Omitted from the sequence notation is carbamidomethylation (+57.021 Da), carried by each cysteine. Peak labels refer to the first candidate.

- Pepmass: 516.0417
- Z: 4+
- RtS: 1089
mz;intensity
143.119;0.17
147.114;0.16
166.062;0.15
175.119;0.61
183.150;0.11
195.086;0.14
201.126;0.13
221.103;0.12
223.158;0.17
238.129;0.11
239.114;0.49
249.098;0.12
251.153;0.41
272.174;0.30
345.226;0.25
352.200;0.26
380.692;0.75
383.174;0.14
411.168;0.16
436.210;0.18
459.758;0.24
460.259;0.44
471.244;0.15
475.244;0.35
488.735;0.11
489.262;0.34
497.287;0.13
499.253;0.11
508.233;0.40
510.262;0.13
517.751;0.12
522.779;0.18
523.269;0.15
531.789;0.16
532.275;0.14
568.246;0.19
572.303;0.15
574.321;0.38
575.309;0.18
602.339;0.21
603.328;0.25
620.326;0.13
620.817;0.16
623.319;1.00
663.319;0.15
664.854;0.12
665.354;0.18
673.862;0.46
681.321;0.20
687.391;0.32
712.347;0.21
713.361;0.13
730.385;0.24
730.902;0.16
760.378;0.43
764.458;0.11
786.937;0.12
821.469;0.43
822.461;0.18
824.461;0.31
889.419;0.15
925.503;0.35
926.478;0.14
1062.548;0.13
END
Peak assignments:
y_1: 175.119
a_2: 223.158
y_3²⁺: 238.129
b_2: 251.153
b_3: 352.200
b_4-H2O: 471.244
y_3: 475.244
b_4: 489.262
y_8-H2O²⁺: 522.779
y_8-NH3²⁺: 523.269
y_8²⁺: 531.789
y_4: 574.321
b_5: 602.339
y_11-H2O²⁺: 664.854
y_11-NH3²⁺: 665.354
y_11²⁺: 673.862
y_5: 687.391
y_12²⁺: 730.385
y_13²⁺: 786.937
y_6: 824.461
y_7: 925.503
y_8: 1062.548
Ranked matches:
#1 LHTHLIGNIHTHLVHYR (confident)
Chemical formula: C94H145N31O22; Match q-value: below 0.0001; Species: Homo sapiens; Neutral mass: 2060.138 Da

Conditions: The biological source of the sample is Homo sapiens. Conditions of this sample: material: kidney biopsy, formalin-fixed paraffin-embedded; clinical group: focal segmental glomerulosclerosis (children). Proteins were digested with trypsin. Measured on Q Exactive HF (HCD).